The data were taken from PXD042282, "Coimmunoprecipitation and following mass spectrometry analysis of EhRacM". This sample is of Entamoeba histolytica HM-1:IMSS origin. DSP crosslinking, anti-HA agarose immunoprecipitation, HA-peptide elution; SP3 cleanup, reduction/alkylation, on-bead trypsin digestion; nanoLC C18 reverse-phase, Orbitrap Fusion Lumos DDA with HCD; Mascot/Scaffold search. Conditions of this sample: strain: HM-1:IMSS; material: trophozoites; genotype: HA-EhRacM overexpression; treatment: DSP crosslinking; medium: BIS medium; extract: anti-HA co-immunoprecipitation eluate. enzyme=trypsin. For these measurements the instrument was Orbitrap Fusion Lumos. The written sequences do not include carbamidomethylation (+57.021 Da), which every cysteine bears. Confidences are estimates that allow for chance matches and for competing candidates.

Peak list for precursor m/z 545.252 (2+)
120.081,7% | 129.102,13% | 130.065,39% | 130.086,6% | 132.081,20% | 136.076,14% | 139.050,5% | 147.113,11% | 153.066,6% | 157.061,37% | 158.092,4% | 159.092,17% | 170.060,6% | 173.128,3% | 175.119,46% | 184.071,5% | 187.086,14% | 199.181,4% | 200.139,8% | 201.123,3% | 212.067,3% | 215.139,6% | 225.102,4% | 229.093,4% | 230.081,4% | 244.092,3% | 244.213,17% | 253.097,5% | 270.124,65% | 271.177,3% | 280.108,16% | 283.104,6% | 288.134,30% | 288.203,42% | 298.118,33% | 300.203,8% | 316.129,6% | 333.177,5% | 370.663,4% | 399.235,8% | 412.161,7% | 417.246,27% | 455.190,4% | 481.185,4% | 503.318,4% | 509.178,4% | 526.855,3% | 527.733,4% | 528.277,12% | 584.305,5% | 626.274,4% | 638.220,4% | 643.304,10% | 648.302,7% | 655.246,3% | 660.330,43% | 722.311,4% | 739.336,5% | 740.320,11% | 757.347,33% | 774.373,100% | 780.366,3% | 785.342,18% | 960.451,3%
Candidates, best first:
1. EWNNEELR (0.99)
Mods: none
Chemical formula: C46H68N14O17
Calculated mass: 1088.4887 Da
Matched intensity: 51%
Cleavages seen: 6 of 7
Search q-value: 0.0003
Stretches of unproven order: N4-E5
Peak labels:
120.081,7% [?] | 129.102,13% [?] | 130.065,39% [?] | 130.086,6% [?] | 132.081,20% [?] | 136.076,14% [?] | 139.050,5% [?] | 147.113,11% [?] | 153.066,6% [?] | 157.061,37% [?] | 158.092,4% [y1-17] | 159.092,17% [W immonium] | 170.060,6% [?] | 173.128,3% [?] | 175.119,46% [y1] | 184.071,5% [?] | 187.086,14% [?] | 199.181,4% [?] | 200.139,8% [?] | 201.123,3% [?] | 212.067,3% [?] | 215.139,6% [?] | 225.102,4% [?] | 229.093,4% [int. NN] | 230.081,4% [?] | 244.092,3% [int. NE] | 244.213,17% [?] | 253.097,5% [?] | 270.124,65% [?] | 271.177,3% [y2-17] | 280.108,16% [?] | 283.104,6% [?] | 288.134,30% [a2] | 288.203,42% [y2] | 298.118,33% [b2-18] | 300.203,8% [?] | 316.129,6% [b2] | 333.177,5% [?] | 370.663,4% [?] | 399.235,8% [y3-18] | 412.161,7% [b3-18] | 417.246,27% [y3] | 455.190,4% [?] | 481.185,4% [?] | 503.318,4% [?] | 509.178,4% [?] | 526.855,3% [?] | 527.733,4% [?] | 528.277,12% [y4-18] | 584.305,5% [?] | 626.274,4% [?] | 638.220,4% [?] | 643.304,10% [y5-17] | 648.302,7% [?] | 655.246,3% [b5-18] | 660.330,43% [y5] | 722.311,4% [?] | 739.336,5% [?] | 740.320,11% [?] | 757.347,33% [y6-17] | 774.373,100% [y6] | 780.366,3% [?] | 785.342,18% [?] | 960.451,3% [y7]